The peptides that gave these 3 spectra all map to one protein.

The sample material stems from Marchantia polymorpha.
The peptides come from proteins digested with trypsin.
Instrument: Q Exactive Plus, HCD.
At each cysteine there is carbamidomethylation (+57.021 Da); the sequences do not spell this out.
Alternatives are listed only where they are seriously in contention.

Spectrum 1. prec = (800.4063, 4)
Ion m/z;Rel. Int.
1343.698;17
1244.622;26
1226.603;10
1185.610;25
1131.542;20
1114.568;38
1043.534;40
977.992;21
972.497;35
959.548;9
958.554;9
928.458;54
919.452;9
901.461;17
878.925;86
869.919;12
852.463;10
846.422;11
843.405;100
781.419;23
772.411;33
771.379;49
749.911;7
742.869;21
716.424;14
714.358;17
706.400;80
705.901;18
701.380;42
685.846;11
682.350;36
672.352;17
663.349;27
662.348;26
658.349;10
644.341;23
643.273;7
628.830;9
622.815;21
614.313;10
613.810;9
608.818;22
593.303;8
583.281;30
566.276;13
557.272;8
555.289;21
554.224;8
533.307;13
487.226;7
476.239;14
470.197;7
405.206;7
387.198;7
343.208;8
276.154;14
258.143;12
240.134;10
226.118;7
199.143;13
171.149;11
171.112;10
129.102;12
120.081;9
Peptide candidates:
  EKFASVPSGGGGGIVVASGGGGGGAAAAAEAPKAEEK: 0.99
Fragment ions:
- 276.154: y2
- 476.239: y4
- 701.380: y6
- 772.411: y7
- 901.461: y8
- 972.497: y9
- 1043.534: y10
- 1114.568: y11
- 1185.610: y12
- 593.303: y12²⁺
- 628.830: y13²⁺
- 685.846: y15²⁺
- 714.358: y16²⁺
- 742.869: y17²⁺
- 771.379: y18²⁺
- 843.405: y20²⁺
- 878.925: y21²⁺
- 928.458: y22²⁺
- 977.992: y23²⁺
- 258.143: b2
- 662.348: b6
- 1131.542: b13
- 566.276: b13²⁺
- 1244.622: b14
- 622.815: b14²⁺
- 1343.698: b15
- 672.352: b15²⁺
- 129.102: y1-H2O
- 869.919: y21-H2O²⁺
- 919.452: y22-H2O²⁺
- 240.134: b2-H2O
- 387.198: b3-H2O
- 644.341: b6-H2O
- 557.272: b13-H2O²⁺
- 1226.603: b14-H2O
- 613.810: b14-H2O²⁺
- 663.349: b15-H2O²⁺
- 171.112: GI internal
- 171.149: VV-CO internal
- 199.143: VV internal
- 120.081: immonium F
- 614.313: b14-H2O²⁺ isotope

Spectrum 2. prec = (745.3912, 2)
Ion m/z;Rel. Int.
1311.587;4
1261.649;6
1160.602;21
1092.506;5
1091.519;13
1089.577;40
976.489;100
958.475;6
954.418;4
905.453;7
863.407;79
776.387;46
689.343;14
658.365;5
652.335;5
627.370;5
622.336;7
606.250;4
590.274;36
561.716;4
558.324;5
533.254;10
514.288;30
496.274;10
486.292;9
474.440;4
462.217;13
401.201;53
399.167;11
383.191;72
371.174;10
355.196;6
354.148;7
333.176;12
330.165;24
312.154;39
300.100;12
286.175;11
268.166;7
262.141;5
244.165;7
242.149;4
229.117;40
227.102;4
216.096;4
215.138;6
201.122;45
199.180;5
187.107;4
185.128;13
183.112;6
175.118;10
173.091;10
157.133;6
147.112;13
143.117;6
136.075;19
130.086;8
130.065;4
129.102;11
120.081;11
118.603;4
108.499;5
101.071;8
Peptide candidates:
  DLTAILSSVGAEADK: 0.99
Fragment ions:
- 147.112: y1
- 262.141: y2
- 333.176: y3
- 462.217: y4
- 533.254: y5
- 590.274: y6
- 689.343: y7
- 863.407: y9
- 976.489: y10
- 1089.577: y11
- 1160.602: y12
- 1261.649: y13
- 229.117: b2
- 330.165: b3
- 401.201: b4
- 514.288: b5
- 627.370: b6
- 129.102: y1-H2O
- 130.086: y1-NH3
- 958.475: y10-H2O
- 312.154: b3-H2O
- 383.191: b4-H2O
- 496.274: b5-H2O
- 201.122: a2
- 486.292: a5
- 157.133: AI-CO internal
- 173.091: TA internal
- 185.128: AI internal
- 187.107: SV internal
- 215.138: LT internal
- 268.166: LTA-H2O internal
- 286.175: LTA internal

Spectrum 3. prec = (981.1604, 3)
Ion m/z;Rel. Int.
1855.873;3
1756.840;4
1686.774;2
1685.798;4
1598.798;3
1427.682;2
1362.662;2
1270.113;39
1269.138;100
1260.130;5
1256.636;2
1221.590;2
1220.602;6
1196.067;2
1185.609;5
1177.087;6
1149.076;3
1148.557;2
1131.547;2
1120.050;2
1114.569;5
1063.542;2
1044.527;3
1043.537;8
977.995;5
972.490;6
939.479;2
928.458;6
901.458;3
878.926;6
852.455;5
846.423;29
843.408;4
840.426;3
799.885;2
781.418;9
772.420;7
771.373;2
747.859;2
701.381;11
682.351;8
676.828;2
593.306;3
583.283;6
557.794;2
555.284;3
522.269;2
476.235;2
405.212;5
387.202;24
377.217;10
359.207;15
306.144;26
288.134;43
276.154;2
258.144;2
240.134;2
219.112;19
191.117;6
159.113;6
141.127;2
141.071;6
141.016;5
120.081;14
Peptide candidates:
  FASVPSGGGGGIVVASGGGGGGAAAAAEAPKAEEK: 0.99
Fragment ions:
- 276.154: y2
- 476.235: y4
- 701.381: y6
- 772.420: y7
- 901.458: y8
- 972.490: y9
- 1043.537: y10
- 522.269: y10²⁺
- 1114.569: y11
- 557.794: y11²⁺
- 593.306: y12²⁺
- 1256.636: y13
- 771.373: y18²⁺
- 1598.798: y19
- 799.885: y19²⁺
- 843.408: y20²⁺
- 878.926: y21²⁺
- 928.458: y22²⁺
- 977.995: y23²⁺
- 1120.050: y27²⁺
- 1148.557: y28²⁺
- 1177.087: y29²⁺
- 1220.602: y30²⁺
- 219.112: b2
- 306.144: b3
- 405.212: b4
- 1185.609: b14
- 1685.798: b22
- 1756.840: b23
- 1269.138: b32²⁺
- 258.144: y2-H2O
- 288.134: b3-H2O
- 387.202: b4-H2O
- 1260.130: b32-H2O²⁺
- 191.117: a2
- 377.217: a4
- 120.081: immonium F

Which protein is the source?
Uncharacterized protein (AXG93_1130s1180, A0A176VIV8).

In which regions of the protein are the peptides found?
DLTAILSSVGAEADK (22-36), EKFASVPSGGGGGIVVASGGGGGGAAAAAEAPKAEEK (60-96), FASVPSGGGGGIVVASGGGGGGAAAAAEAPKAEEK (62-96).

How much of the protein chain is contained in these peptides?
Covered: 52 of 117 residues = 44%.